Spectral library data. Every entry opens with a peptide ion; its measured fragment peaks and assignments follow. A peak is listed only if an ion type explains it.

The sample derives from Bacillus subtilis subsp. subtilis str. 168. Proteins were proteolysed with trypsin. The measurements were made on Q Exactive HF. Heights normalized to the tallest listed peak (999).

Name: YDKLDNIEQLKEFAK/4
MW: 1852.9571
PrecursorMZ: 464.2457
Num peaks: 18
102.055 64 Imm-E
120.081 280 Imm-F
129.102 538 y1-H2O
130.086 176 y1-NH3
136.076 999 Imm-Y
147.113 189 y1
200.139 78 y2-H2O
218.150 54 y2
228.134 59 internal NI
244.129 55 internal DK
365.218 45 y3
487.769 112 y8-H2O(2+)
494.261 74 y4
496.774 90 y8(2+)
525.963 78 y13(3+)
553.316 93 y9(2+)
564.305 313 y14(3+)
749.344 54 b6
Match confidence: secure

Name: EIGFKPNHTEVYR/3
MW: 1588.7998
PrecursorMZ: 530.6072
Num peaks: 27
102.055 70 a1
110.072 307 Imm-H
120.081 275 Imm-F
136.076 61 Imm-Y
175.119 133 y1
212.103 46 internal PN
215.139 743 a2
225.123 99 b2-H2O
243.134 81 b2
276.171 40 internal FK
393.698 41 y6-H2O(2+)
402.703 59 y6(2+)
437.251 88 y3
449.898 55 y11(3+)
453.235 41 b8-H2O(2+)
487.593 68 y12(3+)
499.246 53 y8-H2O(2+)
499.736 70 y8-NH3(2+)
508.252 176 y8(2+)
524.604 999 prec-H2O(3+)
566.293 173 y4
572.299 122 y9(2+)
665.835 54 y11-NH3(2+)
667.341 212 y5
674.344 408 y11(2+)
804.400 44 y6
1015.496 225 y8
Match confidence: secure

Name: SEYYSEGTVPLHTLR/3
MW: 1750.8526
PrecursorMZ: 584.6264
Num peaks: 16
102.055 57 Imm-E
110.072 282 Imm-H
136.076 999 Imm-Y
175.119 189 y1
189.087 455 a2
217.082 584 b2
239.114 74 internal HT
368.727 111 y6(2+)
380.145 131 b3
389.250 68 y3
497.296 70 y9(2+)
497.797 73 y9(2+) iso1
605.332 215 y11(2+)
686.863 92 y12(2+)
736.447 438 y6
768.396 271 y13(2+)
Match confidence: secure